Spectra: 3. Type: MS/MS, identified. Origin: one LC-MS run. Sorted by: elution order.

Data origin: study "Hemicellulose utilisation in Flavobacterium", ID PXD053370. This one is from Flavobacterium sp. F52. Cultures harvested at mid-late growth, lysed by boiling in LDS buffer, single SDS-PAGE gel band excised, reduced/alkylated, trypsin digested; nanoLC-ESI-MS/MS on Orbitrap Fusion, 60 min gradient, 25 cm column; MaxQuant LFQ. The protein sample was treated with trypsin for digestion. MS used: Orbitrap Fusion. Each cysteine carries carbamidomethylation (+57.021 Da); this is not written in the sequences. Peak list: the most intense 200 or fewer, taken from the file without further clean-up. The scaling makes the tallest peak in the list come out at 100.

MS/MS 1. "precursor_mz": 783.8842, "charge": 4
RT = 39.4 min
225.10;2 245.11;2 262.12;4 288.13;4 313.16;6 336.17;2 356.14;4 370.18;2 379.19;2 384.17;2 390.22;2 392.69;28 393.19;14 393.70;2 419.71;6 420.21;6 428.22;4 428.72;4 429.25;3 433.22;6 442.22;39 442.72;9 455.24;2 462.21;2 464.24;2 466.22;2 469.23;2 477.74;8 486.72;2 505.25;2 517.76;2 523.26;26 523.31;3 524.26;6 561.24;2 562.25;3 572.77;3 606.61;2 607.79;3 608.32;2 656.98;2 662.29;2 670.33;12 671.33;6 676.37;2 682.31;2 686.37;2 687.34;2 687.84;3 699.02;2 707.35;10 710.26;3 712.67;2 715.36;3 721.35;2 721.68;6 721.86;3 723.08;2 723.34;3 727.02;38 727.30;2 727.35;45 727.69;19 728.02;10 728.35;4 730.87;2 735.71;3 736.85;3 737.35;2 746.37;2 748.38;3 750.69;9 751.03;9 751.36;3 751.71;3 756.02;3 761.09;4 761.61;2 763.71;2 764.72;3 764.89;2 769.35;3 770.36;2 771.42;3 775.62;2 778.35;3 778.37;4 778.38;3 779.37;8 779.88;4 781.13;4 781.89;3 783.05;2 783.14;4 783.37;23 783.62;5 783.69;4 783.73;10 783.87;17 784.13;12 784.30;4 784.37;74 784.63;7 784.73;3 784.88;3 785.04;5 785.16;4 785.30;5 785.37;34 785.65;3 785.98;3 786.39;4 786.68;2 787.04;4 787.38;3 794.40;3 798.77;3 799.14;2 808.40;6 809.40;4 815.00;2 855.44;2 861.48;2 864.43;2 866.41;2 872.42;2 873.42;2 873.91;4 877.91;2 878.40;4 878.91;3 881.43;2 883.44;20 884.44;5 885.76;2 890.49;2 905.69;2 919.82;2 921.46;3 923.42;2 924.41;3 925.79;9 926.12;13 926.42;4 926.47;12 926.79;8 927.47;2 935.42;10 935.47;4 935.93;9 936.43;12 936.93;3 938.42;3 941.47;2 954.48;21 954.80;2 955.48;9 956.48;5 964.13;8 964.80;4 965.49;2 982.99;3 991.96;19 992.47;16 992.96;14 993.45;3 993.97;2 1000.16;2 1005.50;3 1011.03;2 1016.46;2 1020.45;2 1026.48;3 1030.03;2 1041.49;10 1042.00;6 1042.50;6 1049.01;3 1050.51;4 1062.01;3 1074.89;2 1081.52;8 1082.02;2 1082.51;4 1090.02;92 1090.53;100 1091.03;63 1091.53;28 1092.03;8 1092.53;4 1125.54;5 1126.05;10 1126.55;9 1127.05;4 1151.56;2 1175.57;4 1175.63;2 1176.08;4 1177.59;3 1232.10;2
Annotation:
225.10: b2
262.12: internal FN
384.17: b7-NH3 2+
392.69: b7 2+
393.19: b7 2+ isotope
433.22: b8-H2O 2+
442.22: b8 2+
442.72: b8 2+ isotope
462.21: y7 2+
469.23: b9-NH3 2+
477.74: b9 2+
505.25: b5-H2O
517.76: b10-NH3 2+
523.26: b5
524.26: b5 isotope
670.33: b6
671.33: b6 isotope
687.34: internal PVLDFD
707.35: y5
727.02: y18 3+
727.35: y18 3+ isotope
727.69: y18 3+ 2nd isotope
728.02: y18 3+ 3rd isotope
750.69: y19 3+
779.37: parent-H2O 4+
808.40: y6
855.44: a8
866.41: b8-NH3
877.91: y14 2+
883.44: b8
884.44: b8 isotope
923.42: y7
926.42: y15-H2O 2+
935.42: y15 2+
935.93: y15 2+ isotope
936.43: y15 2+ 2nd isotope
954.48: b9
955.48: b9 isotope
956.48: b9 2nd isotope
982.99: b18-H2O 2+
991.96: y16 2+
992.47: y16 2+ isotope
992.96: y16 2+ 2nd isotope
1041.49: y17 2+
1042.00: y17 2+ isotope
1042.50: y17 2+ 2nd isotope
1049.01: b19 2+
1081.52: y18-NH3 2+
1082.02: y18-NH3 2+ isotope
1082.51: y18-NH3 2+ 2nd isotope
1090.02: y18 2+
1090.53: y18 2+ isotope
1091.03: y18 2+ 2nd isotope
1091.53: y18 2+ 3rd isotope
1125.54: y19 2+
1232.10: y21 2+
Peptide call: HSLGQFNVAPVLDFDRDANLDTPYHYK
Reliability: very strong, 99%
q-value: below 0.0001; Residues whose order the peaks leave open: H1-S2, L3-Q5, F14-N19, P23-K27

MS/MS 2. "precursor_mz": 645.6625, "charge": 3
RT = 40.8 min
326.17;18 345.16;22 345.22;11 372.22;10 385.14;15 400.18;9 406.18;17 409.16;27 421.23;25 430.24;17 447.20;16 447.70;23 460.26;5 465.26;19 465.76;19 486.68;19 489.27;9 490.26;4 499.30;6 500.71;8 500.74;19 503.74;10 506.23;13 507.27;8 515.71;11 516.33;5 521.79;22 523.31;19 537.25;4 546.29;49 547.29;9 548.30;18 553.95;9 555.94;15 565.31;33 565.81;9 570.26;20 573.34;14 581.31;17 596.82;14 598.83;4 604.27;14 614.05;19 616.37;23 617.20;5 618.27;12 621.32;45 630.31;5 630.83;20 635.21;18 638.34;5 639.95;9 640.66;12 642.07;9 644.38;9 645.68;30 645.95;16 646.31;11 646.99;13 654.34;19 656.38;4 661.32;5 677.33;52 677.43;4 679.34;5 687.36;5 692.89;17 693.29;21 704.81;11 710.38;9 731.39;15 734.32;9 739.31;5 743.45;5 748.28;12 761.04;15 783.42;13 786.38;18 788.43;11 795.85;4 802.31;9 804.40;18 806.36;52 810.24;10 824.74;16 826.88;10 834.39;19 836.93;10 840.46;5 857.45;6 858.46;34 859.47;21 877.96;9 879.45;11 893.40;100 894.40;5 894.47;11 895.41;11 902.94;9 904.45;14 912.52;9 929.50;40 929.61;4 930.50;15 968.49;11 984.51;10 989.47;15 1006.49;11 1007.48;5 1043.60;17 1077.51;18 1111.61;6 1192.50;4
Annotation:
345.22: a3
372.22: b7 2+
400.18: internal GDNL
421.23: b8-NH3 2+
447.20: y8 2+
460.26: b4
465.26: b9 2+
465.76: b9 2+ isotope
489.27: y4
503.74: y9 2+
521.79: b10 2+
546.29: y5
547.29: y5 isotope
553.95: y16 3+
565.31: b11 2+
565.81: b11 2+ isotope
573.34: b5
621.32: b12-NH3 2+
677.33: y6
743.45: b7
806.36: y7
840.46: b8-H2O
858.46: b8
893.40: y8
894.40: y8 isotope
929.50: b9
930.50: b9 isotope
989.47: y9-NH3
1006.49: y9
1077.51: y10
1111.61: b11-H2O
Peptide call: KFPSIAVDAISEMGDNLK
Reliability: very strong, 99%
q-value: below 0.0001; Residues whose order the peaks leave open: K1-F2, P3-S4, A6-V7, D15-K18

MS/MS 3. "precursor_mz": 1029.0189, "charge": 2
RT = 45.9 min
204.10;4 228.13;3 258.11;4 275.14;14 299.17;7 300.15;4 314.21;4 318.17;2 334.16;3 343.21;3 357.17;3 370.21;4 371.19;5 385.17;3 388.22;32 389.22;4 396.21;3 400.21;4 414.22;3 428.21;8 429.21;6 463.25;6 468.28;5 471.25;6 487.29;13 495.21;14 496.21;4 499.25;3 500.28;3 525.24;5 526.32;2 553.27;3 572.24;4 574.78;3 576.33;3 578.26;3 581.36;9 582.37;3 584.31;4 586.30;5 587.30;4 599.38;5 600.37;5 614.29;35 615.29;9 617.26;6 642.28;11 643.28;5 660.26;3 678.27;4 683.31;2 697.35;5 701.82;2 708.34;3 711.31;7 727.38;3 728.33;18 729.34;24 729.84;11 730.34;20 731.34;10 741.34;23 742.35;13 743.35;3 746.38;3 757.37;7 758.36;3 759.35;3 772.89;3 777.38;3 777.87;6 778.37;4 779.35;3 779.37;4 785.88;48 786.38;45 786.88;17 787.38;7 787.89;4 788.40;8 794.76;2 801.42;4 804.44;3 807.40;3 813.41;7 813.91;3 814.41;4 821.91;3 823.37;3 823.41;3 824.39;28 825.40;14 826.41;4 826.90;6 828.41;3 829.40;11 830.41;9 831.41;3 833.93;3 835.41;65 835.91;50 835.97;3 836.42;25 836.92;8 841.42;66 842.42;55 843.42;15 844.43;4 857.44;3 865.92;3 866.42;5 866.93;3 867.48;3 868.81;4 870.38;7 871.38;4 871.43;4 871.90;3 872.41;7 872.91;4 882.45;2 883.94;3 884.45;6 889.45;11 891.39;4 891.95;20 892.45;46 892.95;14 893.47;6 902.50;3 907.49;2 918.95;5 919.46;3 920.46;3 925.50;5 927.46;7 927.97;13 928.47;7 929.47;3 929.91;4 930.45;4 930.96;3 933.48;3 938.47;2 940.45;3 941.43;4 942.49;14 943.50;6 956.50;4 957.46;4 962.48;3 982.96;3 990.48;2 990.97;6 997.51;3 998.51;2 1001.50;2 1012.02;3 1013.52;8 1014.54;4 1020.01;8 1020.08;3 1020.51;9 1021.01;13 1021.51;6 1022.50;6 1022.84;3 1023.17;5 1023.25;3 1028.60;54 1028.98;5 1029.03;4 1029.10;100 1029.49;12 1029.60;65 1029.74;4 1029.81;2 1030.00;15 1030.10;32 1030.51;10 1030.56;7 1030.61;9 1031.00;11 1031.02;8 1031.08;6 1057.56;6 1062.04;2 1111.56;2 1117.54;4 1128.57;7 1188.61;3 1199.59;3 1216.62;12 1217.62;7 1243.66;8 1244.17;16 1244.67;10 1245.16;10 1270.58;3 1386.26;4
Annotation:
204.10: y2
228.13: b3
258.11: y3-NH3
275.14: y3
299.17: internal LAN
300.15: internal VAE
357.17: b4
370.21: y4-H2O
371.19: y4-NH3
388.22: y4
389.22: y4 isotope
414.22: internal WNL
428.21: b5
487.29: y5
586.30: a6
600.37: y6
614.29: b6
615.29: b6 isotope
617.26: internal PFNEE
711.31: b7-NH3
728.33: b7
730.34: internal PFNEEI
731.34: internal PFNEEI isotope
823.41: b8-H2O
824.39: b8-NH3
825.40: b8-NH3 isotope
841.42: b8
842.42: b8 isotope
843.42: b8 2nd isotope
844.43: b8 3rd isotope
938.47: b9
1020.01: parent-H2O 2+
1020.51: parent-H2O 2+ isotope
1021.01: parent-H2O 2+ 2nd isotope
1021.51: parent-H2O 2+ 3rd isotope
1029.03: parent 2+
1199.59: b11
1216.62: y11
1217.62: y11 isotope
Peptide call: GVAEAWNLPFNEEIVLANA
Reliability: very strong, 99%
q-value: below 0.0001; Residues whose order the peaks leave open: G1-A3, F10-N11, N18-A19